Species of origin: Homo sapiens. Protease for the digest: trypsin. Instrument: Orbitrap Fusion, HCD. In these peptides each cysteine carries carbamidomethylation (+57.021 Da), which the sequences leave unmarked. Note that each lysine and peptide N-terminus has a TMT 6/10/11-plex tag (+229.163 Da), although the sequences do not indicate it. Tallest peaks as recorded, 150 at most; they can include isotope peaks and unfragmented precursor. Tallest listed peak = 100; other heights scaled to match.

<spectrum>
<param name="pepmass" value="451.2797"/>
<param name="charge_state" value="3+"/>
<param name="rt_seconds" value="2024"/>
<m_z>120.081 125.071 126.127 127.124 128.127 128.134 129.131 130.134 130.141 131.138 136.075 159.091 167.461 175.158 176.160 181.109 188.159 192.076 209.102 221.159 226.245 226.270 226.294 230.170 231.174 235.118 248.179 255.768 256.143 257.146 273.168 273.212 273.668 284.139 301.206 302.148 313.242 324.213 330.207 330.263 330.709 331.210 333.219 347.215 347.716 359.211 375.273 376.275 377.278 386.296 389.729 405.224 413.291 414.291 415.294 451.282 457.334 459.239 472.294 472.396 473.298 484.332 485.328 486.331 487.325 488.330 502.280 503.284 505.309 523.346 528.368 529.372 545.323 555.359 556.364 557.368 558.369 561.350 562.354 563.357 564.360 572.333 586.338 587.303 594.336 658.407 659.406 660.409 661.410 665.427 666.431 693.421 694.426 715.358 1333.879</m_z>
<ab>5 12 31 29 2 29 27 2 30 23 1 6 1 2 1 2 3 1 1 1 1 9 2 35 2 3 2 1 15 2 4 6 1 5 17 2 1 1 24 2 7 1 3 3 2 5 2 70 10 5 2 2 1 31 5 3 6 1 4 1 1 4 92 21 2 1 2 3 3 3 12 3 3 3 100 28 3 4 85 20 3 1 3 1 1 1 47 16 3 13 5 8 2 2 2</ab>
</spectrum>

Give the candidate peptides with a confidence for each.
ALAAHPWK
Certainty: confident, 99%

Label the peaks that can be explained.
376.275 -> y1; 562.354 -> y2; 659.406 -> y3; 330.207 -> y3²⁺; 301.206 -> b1; 414.291 -> b2; 485.328 -> b3; 556.364 -> b4; 693.421 -> b5; 347.215 -> b5²⁺; 545.323 -> y2-NH3; 273.168 -> y2-NH3²⁺; 273.212 -> a1; 386.296 -> a2; 457.334 -> a3; 528.368 -> a4; 665.427 -> a5; 451.282 -> p³⁺; 181.109 -> internal AH-CO; 209.102 -> internal AH; 235.118 -> internal HP; 256.143 -> internal PW-CO; 284.139 -> internal PW; 159.091 -> imm(W); 230.170 -> cleaved tag; 126.127 -> tag reporter; 127.124 -> tag reporter; 128.127 -> tag reporter; 128.134 -> tag reporter; 129.131 -> tag reporter; 130.134 -> tag reporter; 130.141 -> tag reporter; 131.138 -> tag reporter; 231.174 -> cleaved tag isotope; 257.146 -> internal PW-CO isotope; 273.668 -> y2-NH3²⁺ isotope; 330.709 -> y3²⁺ isotope; 331.210 -> y3²⁺ 2nd isotope; 347.716 -> b5²⁺ isotope; 377.278 -> y1 isotope; 415.294 -> b2 isotope; 486.331 -> b3 isotope; 529.372 -> a4 isotope; 557.368 -> b4 isotope; 558.369 -> b4 2nd isotope; 563.357 -> y2 isotope; 564.360 -> y2 2nd isotope; 660.409 -> y3 isotope; 661.410 -> y3 2nd isotope; 666.431 -> a5 isotope; 694.426 -> b5 isotope

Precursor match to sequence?
theoretical_mz=451.2799; error=-0.4 ppm.

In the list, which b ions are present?
b1, b2, b3, b4 and b5.